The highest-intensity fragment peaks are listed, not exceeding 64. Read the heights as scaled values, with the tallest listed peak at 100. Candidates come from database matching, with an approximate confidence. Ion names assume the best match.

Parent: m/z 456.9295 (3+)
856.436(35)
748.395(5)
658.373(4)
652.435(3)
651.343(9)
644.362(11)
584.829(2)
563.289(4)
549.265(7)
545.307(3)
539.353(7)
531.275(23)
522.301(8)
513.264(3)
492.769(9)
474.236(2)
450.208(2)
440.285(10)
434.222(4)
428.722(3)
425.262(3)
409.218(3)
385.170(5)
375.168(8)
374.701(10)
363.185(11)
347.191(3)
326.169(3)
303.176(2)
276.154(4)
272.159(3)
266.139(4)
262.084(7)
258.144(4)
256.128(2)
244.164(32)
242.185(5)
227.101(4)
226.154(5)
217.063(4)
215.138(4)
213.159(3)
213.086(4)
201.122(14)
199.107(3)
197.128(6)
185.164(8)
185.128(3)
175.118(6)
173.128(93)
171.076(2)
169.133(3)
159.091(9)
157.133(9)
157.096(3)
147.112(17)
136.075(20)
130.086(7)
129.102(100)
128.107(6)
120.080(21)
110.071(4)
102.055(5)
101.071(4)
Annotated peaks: 147.112 -> y(1), 276.154 -> y(2), 347.191 -> y(3), 434.222 -> y(4), 531.275 -> y(5), 266.139 -> y(5)++, 644.362 -> y(6), 856.436 -> y(8), 428.722 -> y(8)++, 492.769 -> y(9)++, 584.829 -> y(11)++, 201.122 -> b(2), 272.159 -> b(3), 129.102 -> y(1)-H2O, 130.086 -> y(1)-NH3, 258.144 -> y(2)-H2O, 513.264 -> y(5)-H2O, 173.128 -> a(2), 244.164 -> a(3), 157.133 -> internal-IA-CO, 185.128 -> internal-IA, 213.086 -> internal-PD, 226.154 -> internal-KP, 242.185 -> internal-LK, 256.128 -> internal-PSA, 326.169 -> internal-PDI, 385.170 -> internal-PSAE, 102.055 -> immonium E
Candidate peptides:
* SIALKPDIPSAEK [very strong]
Mods: none; Cleavages seen: 10 of 12; Protein match: Osteoclast-stimulating factor 1 (CD2AP, A0A671TZT2); Position in protein: 371-383; Protein's organism: Sparus aurata; Observed mass: 1367.767 Da; Residues the ladder does not order: S1-I2, P6-D7

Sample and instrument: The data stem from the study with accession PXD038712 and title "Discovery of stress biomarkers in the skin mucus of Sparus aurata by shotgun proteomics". Taxon: Sparus aurata. Skin mucus diluted, solubilised with DTT/EDTA buffer, cleaned up with a 2D clean-up kit, SP3 preparation, trypsin/LysC digestion; nanoLC C18 (50 cm) on Q Exactive, positive DDA top-10 HCD. Experimental condition: material: skin mucus; treatment: hypoxia. Enzyme used for proteolysis: trypsin. MS/MS acquired on Q Exactive.